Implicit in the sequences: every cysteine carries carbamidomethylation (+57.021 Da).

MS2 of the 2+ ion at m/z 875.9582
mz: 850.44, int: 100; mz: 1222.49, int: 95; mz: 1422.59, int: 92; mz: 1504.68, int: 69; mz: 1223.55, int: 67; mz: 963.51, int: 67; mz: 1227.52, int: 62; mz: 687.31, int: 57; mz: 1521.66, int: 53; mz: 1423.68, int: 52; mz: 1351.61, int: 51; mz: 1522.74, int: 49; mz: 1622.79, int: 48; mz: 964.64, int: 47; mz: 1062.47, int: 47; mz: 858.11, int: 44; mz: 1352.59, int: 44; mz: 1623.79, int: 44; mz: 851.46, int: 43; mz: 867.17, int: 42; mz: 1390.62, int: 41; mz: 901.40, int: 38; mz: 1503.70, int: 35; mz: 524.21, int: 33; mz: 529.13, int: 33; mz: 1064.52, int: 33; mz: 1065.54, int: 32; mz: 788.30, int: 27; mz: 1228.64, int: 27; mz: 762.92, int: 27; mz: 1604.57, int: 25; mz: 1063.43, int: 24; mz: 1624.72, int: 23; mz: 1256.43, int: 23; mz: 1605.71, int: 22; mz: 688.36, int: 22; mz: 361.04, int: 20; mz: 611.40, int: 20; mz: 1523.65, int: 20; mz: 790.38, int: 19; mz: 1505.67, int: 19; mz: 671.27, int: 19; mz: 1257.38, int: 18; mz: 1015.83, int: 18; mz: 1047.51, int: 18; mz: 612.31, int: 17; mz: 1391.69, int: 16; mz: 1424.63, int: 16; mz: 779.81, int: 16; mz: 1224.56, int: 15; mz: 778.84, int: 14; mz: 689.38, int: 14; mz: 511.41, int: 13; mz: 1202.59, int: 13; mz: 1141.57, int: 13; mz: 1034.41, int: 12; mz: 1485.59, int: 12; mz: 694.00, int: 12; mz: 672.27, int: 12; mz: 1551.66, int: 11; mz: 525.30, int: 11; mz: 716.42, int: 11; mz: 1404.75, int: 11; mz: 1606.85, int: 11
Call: KTVAECVLYYYLTK
Probability correct: 0.99
PTMs: only the fixed ones; Elemental formula: C82H127N17O23S; Precursor error: +0.4 ppm; Precursor neutral mass: 1749.902 Da; Order not shown by the fragments: T13-K14
Fragment annotation: 361.04 = y(3), 524.21 = y(4), 525.30 = y(4) isotope, 529.13 = b(5), 671.27 = b(6)-H2O, 687.31 = y(5), 688.36 = y(5) isotope, 788.30 = b(7), 850.44 = y(6), 851.46 = y(6) isotope, 867.17 = precursor-H2O++, 901.40 = b(8), 963.51 = y(7), 964.64 = y(7) isotope, 1047.51 = b(9)-NH3, 1062.47 = y(8), 1063.43 = y(8) isotope, 1064.52 = b(9), 1222.49 = y(9), 1223.55 = y(9) isotope, 1227.52 = b(10), 1228.64 = b(10) isotope, 1351.61 = y(10), 1352.59 = y(10) isotope, 1390.62 = b(11), 1391.69 = b(11) isotope, 1422.59 = y(11), 1423.68 = y(11) isotope, 1485.59 = b(12)-H2O, 1503.70 = b(12), 1521.66 = y(12), 1522.74 = y(12) isotope, 1622.79 = y(13), 1623.79 = y(13) isotope

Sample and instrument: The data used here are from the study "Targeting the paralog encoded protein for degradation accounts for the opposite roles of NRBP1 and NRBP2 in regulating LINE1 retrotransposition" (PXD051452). Species of origin: Homo sapiens. Peptides were produced with trypsin as the protease. Fragment masses are of low resolution, good to about 0.5 m/z.